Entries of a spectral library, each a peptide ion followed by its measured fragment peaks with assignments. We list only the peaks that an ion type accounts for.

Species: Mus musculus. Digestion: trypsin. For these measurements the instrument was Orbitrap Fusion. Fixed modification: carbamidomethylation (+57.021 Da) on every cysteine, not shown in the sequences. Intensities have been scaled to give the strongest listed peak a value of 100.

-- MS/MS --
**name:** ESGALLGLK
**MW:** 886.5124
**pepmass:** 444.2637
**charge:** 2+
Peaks
[129.066] 7 [internal-GA]
[129.102] 33 [y1-H2O]
[130.086] 26 [y1-NH3]
[143.118] 9 [internal-LG-CO]
[145.061] 4 [internal-SG]
[147.113] 65 [y1]
[171.114] 5 [internal-LG]
[189.087] 17 [a2]
[199.072] 25 [b2-H2O]
[199.179] 10 [internal-LL-CO]
[216.097] 8 [internal-SGA]
[217.081] 5 [b2]
[227.175] 8 [internal-LL]
[242.150] 15 [internal-GAL]
[242.186] 8 [y2-H2O]
[256.092] 9 [b3-H2O]
[260.197] 21 [y2]
[284.197] 20 [internal-LLG]
[317.218] 100 [y3]
[327.129] 58 [b4-H2O]
[329.181] 5 [internal-SGAL]
[430.302] 88 [y4]
[440.215] 10 [b5-H2O]
[543.387] 66 [y5]
[614.425] 15 [y6]
[671.446] 49 [y7]
[758.478] 13 [y8]
P(correct): 0.99

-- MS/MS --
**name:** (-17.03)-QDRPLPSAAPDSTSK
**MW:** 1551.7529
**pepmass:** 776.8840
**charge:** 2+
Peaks
[129.102] 17 [y1-H2O]
[130.085] 11 [y1-NH3]
[147.113] 25 [y1]
[213.086] 8 [internal-PD]
[216.134] 11 [y2-H2O]
[234.145] 31 [y2]
[335.191] 16 [y3]
[366.143] 7 [b3-NH3]
[383.163] 25 [b3]
[404.213] 7 [y4-H2O]
[422.224] 27 [y4]
[463.193] 9 [b4-NH3]
[593.305] 11 [b5]
[616.300] 10 [y6-H2O]
[634.301] 44 [y6]
[663.857] 19 [y13++]
[705.345] 13 [y7]
[759.390] 9 [b7-H2O]
[767.879] 20 [precursor-H2O++]
[820.430] 12 [a8]
[848.427] 16 [b8]
[891.466] 25 [a9]
[919.464] 100 [b9]
[960.461] 13 [y10]
[1131.547] 58 [b11]
[1218.579] 12 [b12]
[1291.629] 15 [a13]
[1319.639] 10 [b13]
[1378.663] 8 [a14]
[1406.652] 13 [b14]
P(correct): 0.99